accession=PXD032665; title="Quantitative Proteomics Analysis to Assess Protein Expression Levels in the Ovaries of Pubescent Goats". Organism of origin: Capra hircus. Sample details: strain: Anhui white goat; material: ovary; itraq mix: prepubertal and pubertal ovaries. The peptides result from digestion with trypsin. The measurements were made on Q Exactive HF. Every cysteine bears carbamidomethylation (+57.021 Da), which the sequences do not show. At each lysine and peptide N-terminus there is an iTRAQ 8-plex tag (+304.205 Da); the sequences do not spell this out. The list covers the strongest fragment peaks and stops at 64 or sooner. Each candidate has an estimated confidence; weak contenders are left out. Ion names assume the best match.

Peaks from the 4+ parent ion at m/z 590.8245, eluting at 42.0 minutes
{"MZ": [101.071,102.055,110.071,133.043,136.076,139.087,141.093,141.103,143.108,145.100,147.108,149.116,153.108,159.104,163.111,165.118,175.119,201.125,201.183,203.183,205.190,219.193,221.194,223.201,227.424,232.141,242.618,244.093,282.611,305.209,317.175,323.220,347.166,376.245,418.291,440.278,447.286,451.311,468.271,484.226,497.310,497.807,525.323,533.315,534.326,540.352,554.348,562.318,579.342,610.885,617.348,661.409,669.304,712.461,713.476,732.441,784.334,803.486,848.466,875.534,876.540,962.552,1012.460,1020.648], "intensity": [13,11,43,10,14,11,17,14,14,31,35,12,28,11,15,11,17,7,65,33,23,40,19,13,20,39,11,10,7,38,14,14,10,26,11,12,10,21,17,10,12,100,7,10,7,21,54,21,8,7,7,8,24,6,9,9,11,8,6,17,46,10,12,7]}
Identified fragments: 175.119 (y1); 232.141 (y2); 347.166 (y3); 484.226 (y4); 242.618 (y4++); 669.304 (y6); 784.334 (y7); 1012.460 (y9); 376.245 (b1); 447.286 (b2); 562.318 (b3); 497.807 (b4++); 554.348 (b5++); 610.885 (b6++); 732.441 (b8++); 534.326 (a3); 101.071 (imm(Q)); 110.071 (imm(H))
Match: AADKLIQDLDANHDGR, confident, 99%
PTMs: only the fixed ones | Calculated monoisotopic mass: 2359.2705 Da | Error: -0.7 ppm | Bond coverage: 14 of 15 | Measured neutral mass: 2359.269 Da | Order not fixed by the main ion series: A11-N12